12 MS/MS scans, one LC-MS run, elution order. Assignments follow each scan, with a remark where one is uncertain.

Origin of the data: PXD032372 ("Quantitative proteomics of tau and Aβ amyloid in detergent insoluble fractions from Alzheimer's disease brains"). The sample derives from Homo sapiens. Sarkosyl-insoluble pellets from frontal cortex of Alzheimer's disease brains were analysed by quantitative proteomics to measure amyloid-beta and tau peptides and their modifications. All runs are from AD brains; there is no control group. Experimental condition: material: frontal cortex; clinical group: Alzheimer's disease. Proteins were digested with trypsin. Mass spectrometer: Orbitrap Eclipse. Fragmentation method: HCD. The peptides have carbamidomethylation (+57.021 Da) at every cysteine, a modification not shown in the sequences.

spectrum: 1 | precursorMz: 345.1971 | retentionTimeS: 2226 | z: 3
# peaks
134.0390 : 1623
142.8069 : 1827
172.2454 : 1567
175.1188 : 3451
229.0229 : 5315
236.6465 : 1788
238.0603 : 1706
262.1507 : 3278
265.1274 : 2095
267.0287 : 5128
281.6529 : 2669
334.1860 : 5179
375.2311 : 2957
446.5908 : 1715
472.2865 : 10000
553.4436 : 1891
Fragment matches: 175.1188 is y1, 262.1507 is y2, 375.2311 is y3, 472.2865 is y4, 236.6465 is y4^2+, 334.1860 is b3, 281.6529 is b5^2+
Suggested sequence: PVHIDPISR
Confidence in the match: secure, 99%
PTMs: none
Explained intensity: 56%
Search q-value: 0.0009
Protein's organism: Homo sapiens

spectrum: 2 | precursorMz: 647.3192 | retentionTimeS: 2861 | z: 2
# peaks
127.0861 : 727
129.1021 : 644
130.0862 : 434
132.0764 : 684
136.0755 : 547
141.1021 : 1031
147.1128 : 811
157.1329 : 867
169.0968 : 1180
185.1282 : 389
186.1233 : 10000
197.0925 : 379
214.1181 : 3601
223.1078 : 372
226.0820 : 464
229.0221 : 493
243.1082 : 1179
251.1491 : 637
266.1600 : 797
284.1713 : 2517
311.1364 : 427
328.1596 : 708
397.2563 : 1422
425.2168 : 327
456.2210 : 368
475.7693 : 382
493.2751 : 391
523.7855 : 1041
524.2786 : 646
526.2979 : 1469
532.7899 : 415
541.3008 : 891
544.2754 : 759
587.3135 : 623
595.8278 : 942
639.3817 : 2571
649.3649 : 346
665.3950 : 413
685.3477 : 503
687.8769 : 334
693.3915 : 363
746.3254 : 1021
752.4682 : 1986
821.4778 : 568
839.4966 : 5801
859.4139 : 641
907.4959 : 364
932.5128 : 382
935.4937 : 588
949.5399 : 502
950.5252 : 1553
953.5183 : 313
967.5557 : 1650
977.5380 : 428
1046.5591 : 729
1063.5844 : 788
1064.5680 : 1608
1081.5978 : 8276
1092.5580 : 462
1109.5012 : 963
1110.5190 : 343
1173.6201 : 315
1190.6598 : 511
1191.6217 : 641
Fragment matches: 147.1128 is y1, 544.2754 is y5, 746.3254 is y7, 859.4139 is y8, 1109.5012 is y10, 185.1282 is b2, 129.1021 is y1-18, 130.0862 is y1-17, 157.1329 is a2, 136.0755 is Y immonium
Suggested sequence: ALSYLSDGPNEK
Confidence in the match: uncertain, 60%
Other contenders: something else (uncertain, 40%)

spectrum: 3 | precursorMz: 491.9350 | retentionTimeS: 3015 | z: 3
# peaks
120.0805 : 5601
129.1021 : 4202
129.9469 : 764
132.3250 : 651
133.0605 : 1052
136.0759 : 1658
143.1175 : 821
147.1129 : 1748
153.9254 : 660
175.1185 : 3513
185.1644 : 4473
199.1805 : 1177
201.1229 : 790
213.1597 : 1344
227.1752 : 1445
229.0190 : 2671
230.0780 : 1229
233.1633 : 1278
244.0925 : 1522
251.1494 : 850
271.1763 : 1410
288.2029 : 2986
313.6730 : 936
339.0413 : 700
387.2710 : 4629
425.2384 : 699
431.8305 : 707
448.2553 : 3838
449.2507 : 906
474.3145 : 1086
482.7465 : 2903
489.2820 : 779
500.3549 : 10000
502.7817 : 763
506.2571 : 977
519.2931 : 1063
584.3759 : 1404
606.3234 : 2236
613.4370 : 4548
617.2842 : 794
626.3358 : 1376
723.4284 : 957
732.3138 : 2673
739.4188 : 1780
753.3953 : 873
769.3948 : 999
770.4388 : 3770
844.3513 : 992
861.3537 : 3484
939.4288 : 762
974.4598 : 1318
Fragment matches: 175.1185 is y1, 288.2029 is y2, 387.2710 is y3, 500.3549 is y4, 613.4370 is y5, 617.2842 is b6, 732.3138 is b7, 861.3537 is b8, 271.1763 is y2-17
Suggested sequence: KTSGN[Deamidated]QDEILVIR
Confidence in the match: favoured, 75%
Other contenders: KTSGNQ[Deamidated]DEILVIR (outside chance, 20%)
These differ only in where the modification sits.
Protein's organism: Homo sapiens

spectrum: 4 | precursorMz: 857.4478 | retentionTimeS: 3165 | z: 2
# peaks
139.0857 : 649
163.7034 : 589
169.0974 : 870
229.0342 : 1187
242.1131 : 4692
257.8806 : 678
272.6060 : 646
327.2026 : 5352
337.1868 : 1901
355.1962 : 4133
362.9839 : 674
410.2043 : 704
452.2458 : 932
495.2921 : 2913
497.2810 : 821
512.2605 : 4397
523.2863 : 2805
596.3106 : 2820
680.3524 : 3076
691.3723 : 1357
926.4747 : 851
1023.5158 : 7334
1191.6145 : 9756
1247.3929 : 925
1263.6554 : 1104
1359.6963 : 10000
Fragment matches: 497.2810 is y5, 926.4747 is y10, 1023.5158 is y11, 512.2605 is y11^2+, 1191.6145 is y13, 596.3106 is y13^2+, 1359.6963 is y15, 680.3524 is y15^2+, 242.1131 is b3, 355.1962 is b4, 452.2458 is b5, 523.2863 is b6, 691.3723 is b8, 337.1868 is b4-18, 327.2026 is a4, 495.2921 is a6, 169.0974 is PA internal
Suggested sequence: PSGLPAPAPGPTSSPGPAR
Confidence in the match: probable, 90%
PTMs: none
Explained intensity: 90%
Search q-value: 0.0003
Protein's organism: Homo sapiens

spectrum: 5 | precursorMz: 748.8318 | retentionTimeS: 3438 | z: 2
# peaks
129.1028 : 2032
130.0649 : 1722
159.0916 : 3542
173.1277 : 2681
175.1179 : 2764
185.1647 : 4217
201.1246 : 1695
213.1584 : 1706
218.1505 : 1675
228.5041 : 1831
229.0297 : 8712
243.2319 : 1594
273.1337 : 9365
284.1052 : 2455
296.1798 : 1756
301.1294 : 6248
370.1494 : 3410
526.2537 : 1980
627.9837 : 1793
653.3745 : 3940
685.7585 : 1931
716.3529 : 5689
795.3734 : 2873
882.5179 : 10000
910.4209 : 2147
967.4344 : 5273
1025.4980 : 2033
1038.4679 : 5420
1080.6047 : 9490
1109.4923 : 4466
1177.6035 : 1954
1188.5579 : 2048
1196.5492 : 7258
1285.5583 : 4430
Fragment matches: 218.1505 is y2, 795.3734 is y7, 910.4209 is y8, 967.4344 is y9, 1038.4679 is y10, 1109.4923 is y11, 1196.5492 is y12, 301.1294 is b2, 129.1028 is y1-18, 201.1246 is y2-17, 284.1052 is b2-17, 370.1494 is b3-18, 273.1337 is a2, 159.0916 is W immonium
Suggested sequence: NWSAAGN[Deamidated]AFCQAAK
Confidence in the match: probable, 95%
PTMs: deamidation on N7
Explained intensity: 44%
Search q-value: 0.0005
Protein's organism: Homo sapiens

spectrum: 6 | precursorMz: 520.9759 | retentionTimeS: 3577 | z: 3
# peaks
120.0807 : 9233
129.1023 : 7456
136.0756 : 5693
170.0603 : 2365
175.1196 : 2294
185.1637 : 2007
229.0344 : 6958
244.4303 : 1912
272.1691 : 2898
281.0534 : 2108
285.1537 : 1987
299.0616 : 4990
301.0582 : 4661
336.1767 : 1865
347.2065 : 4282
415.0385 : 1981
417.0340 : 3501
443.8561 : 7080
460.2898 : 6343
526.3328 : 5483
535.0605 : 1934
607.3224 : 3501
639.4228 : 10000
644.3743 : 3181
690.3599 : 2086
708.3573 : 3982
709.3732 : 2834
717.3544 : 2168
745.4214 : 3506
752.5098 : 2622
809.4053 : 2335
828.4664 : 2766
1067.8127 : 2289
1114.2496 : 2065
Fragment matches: 175.1196 is y1, 347.2065 is y3, 460.2898 is y4, 607.3224 is y5, 708.3573 is y6, 809.4053 is y7, 526.3328 is b5, 639.4228 is b6, 752.5098 is b7, 644.3743 is y6-64, 690.3599 is y6-18, 745.4214 is y7-64
Suggested sequence: KLK[Formyl]GAILTTM[Oxidation]LATR
Confidence in the match: favoured, 80%
Other contenders: K[Formyl]LKGAILTTM[Oxidation]LATR (outside chance, 5%)
These differ only in where the modification sits.

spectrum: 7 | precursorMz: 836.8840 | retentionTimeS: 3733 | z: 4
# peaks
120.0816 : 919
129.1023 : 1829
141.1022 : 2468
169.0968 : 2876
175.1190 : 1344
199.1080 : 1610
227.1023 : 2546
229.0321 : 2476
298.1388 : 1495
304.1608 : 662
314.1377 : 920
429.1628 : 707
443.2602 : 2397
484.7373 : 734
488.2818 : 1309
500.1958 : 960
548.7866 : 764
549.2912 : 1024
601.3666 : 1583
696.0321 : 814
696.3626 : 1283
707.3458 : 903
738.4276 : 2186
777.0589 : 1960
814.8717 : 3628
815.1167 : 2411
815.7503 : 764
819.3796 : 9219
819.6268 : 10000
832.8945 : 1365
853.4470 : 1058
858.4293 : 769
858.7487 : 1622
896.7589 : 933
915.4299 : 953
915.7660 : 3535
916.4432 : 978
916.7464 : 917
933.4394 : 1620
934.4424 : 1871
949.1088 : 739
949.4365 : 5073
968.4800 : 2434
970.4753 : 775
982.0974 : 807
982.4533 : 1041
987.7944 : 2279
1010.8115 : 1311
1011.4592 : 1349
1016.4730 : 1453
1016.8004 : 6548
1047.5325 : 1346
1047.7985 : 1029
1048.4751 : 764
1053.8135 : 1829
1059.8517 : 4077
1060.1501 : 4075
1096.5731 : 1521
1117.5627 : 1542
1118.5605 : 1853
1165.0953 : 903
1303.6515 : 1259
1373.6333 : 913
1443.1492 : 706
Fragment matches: 175.1190 is y1, 304.1608 is y2, 488.2818 is y4, 601.3666 is y5, 738.4276 is y6, 853.4470 is y7, 968.4800 is y8, 484.7373 is y8^2+, 1096.5731 is y9, 548.7866 is y9^2+, 915.4299 is y23^3+, 949.1088 is y24^3+, 1016.4730 is y26^3+, 169.0968 is b2, 298.1388 is b3, 500.1958 is b5, 141.1022 is a2, 429.1628 is PESD internal, 120.0816 is F immonium, 549.2912 is y9^2+ M+1
Suggested sequence: APESDTGDEDQDQERDTVFLKDN[Deamidated]HLAIER
Confidence in the match: probable, 90%
PTMs: deamidation on N23
Explained intensity: 22%
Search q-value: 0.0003
Protein's organism: Homo sapiens

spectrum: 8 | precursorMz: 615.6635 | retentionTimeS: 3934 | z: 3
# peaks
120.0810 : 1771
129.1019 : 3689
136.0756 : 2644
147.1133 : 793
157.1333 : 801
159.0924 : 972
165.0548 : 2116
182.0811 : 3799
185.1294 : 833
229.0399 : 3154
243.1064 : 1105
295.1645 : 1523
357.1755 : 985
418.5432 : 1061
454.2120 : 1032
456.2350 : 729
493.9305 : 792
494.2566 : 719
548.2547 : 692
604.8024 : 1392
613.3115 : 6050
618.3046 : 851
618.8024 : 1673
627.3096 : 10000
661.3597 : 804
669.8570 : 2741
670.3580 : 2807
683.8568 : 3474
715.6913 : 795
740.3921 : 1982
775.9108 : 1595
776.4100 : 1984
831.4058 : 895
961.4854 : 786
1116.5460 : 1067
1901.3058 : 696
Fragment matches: 182.0811 is y1, 295.1645 is y2, 243.1064 is b3, 1116.5460 is b12, 627.3096 is b13^2+, 683.8568 is b14^2+, 740.3921 is b15^2+, 775.9108 is b16^2+, 618.3046 is b13-18^2+, 618.8024 is b13-17^2+, 157.1333 is AL-28 internal, 185.1294 is AL internal, 136.0756 is Y immonium, 776.4100 is b16^2+ M+1
Suggested sequence: GQGLHALSGHTGHILALY
Confidence in the match: probable, 90%
PTMs: none
Explained intensity: 48%
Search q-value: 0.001
Protein's organism: Homo sapiens

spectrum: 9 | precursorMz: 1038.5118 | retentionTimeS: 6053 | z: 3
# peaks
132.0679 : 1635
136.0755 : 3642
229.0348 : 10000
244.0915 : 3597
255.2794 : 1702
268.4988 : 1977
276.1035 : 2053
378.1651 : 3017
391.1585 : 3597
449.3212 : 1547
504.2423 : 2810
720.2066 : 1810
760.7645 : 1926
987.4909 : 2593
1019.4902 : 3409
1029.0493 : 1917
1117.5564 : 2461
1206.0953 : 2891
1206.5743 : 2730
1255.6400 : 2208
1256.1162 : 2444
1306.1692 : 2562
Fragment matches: 1206.5743 is y21^2+, 1256.1162 is y22^2+, 244.0915 is b2, 391.1585 is b3, 504.2423 is b4, 136.0755 is Y immonium
Suggested sequence: DQFLVVGAEEGIYTLN[Deamidated]LHELHEDTLEK
Confidence in the match: uncertain, 60%
Other contenders: something else (uncertain, 40%)

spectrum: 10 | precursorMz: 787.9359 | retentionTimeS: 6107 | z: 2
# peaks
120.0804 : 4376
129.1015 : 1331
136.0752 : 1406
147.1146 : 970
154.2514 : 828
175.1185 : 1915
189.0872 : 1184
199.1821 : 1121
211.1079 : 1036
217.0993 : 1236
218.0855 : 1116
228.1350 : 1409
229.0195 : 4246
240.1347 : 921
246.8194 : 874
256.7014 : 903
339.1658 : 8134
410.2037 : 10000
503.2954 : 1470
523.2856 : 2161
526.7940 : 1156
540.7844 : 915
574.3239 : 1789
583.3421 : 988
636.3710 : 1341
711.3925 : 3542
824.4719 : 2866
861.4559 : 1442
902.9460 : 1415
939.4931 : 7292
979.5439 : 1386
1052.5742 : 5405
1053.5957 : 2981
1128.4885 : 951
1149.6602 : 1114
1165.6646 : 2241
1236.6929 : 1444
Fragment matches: 175.1185 is y1, 503.2954 is y5, 574.3239 is y6, 711.3925 is y7, 824.4719 is y8, 939.4931 is y9, 1052.5742 is y10, 526.7940 is y10^2+, 1165.6646 is y11, 583.3421 is y11^2+, 1236.6929 is y12, 228.1350 is b2, 339.1658 is b3, 410.2037 is b4, 523.2856 is b5, 636.3710 is b6, 211.1079 is b2-17
Suggested sequence: LNQ[Ammonia-loss]ALLDLHALGSAR
Confidence in the match: uncertain, 60%
Other contenders: LN[Ammonia-loss]QALLDLHALGSAR (outside chance, 15%); something else (outside chance, 25%)
These differ only in where the modification sits.

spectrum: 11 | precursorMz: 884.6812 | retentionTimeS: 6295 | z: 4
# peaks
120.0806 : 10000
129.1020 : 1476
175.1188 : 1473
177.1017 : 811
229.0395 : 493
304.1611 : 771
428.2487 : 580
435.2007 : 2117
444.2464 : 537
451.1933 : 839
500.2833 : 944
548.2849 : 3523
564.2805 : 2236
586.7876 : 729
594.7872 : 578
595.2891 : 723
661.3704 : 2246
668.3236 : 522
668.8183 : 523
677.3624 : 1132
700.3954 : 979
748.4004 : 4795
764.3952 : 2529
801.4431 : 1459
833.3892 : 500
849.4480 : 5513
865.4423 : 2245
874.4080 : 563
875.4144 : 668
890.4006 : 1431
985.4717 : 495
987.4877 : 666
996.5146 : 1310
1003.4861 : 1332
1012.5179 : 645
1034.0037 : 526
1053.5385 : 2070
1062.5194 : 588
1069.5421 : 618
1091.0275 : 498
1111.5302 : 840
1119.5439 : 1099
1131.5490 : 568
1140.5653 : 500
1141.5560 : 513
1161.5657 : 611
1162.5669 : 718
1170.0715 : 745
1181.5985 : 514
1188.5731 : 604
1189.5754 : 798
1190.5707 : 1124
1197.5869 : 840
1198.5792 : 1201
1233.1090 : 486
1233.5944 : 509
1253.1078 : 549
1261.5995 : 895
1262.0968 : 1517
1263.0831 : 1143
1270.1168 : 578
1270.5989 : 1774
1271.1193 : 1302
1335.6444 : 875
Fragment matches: nothing assigned
Suggested sequence: unknown

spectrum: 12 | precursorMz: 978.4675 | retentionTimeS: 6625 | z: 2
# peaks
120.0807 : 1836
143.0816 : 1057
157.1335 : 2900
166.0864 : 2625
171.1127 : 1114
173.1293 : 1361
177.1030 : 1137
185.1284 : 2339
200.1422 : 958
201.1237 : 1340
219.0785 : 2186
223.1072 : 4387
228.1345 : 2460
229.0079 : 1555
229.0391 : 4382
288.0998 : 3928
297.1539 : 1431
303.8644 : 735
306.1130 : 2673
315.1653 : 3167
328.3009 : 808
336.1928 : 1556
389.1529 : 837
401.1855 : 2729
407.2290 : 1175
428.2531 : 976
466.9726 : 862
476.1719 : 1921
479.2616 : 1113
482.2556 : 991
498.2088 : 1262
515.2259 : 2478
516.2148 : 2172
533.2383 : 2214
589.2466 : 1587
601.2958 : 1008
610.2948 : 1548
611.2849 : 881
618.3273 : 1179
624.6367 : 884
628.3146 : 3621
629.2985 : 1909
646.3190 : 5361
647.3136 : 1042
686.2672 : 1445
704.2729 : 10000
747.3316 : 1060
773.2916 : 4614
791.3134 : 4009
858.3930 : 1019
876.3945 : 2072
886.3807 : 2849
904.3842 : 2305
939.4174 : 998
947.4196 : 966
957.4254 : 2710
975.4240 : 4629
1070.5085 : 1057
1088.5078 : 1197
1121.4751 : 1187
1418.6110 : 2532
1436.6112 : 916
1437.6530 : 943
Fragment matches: 166.0864 is y1, 223.1072 is y2, 336.1928 is y3, 407.2290 is y4, 219.0785 is b2, 306.1130 is b3, 533.2383 is b5, 646.3190 is b6, 1121.4751 is b10, 1436.6112 is b13, 288.0998 is b3-18, 401.1855 is b4-18, 515.2259 is b5-18, 516.2148 is b5-17, 628.3146 is b6-18, 629.2985 is b6-17, 1418.6110 is b13-18, 618.3273 is a6, 297.1539 is SIN-18 internal, 315.1653 is SIN internal, 428.2531 is SINL internal, 589.2466 is PMSCL internal, 704.2729 is PMSCLD internal, 120.0807 is F immonium
Suggested sequence: SMSINLPMSCLDSIALGF
Confidence in the match: secure, 99%
PTMs: only the fixed ones
Explained intensity: 49%
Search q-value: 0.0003
Protein's organism: Homo sapiens